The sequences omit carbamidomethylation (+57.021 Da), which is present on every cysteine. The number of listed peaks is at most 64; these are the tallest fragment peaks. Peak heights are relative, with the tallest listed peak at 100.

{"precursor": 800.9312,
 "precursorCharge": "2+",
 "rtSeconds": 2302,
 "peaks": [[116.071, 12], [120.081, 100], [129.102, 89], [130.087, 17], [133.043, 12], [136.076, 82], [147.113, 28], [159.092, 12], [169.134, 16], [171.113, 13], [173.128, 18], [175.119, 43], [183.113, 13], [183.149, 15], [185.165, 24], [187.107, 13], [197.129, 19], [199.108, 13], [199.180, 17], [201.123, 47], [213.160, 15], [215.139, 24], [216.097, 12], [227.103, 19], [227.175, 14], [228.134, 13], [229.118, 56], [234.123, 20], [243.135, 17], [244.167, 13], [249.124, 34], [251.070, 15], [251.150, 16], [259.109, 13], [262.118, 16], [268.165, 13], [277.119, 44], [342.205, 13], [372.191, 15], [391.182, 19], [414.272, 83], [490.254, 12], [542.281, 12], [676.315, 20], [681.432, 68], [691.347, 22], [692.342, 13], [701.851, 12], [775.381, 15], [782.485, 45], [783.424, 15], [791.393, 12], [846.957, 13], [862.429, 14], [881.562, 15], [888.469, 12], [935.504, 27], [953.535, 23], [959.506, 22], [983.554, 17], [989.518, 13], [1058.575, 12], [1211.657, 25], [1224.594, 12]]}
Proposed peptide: EFLSDQVTPGLPGLK
P(correct): 0.99
Modified residues: none | Chemical formula: C73H117N17O23 | Theoretical neutral mass: 1599.8508 Da | Share of listed intensity explained: 38% | Bond coverage: 7 of 14 | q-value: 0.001 | Measured neutral mass: 1599.848 Da | Residues whose order the peaks leave open: E1-F2, S4-Q6, P9-L11, P12-L14
Matched peaks: 120.081 is imm. F | 129.102 is y1-H2O | 130.087 is y1-NH3 | 147.113 is y1 | 249.124 is a2 | 259.109 is b2-H2O | 268.165 is internal PGL | 277.119 is b2 | 372.191 is b3-H2O | 414.272 is y4 | 681.432 is y7 | 782.485 is y8 | 881.562 is y9 | 1211.657 is y12

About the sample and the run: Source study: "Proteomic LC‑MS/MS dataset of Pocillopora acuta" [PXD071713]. Sample origin: Pocillopora acuta. Experimental condition: material: whole larvae (pool of 10); time: stage 4 settler. Digest: trypsin. For these measurements the instrument was Q Exactive HF and fragmentation was done by HCD.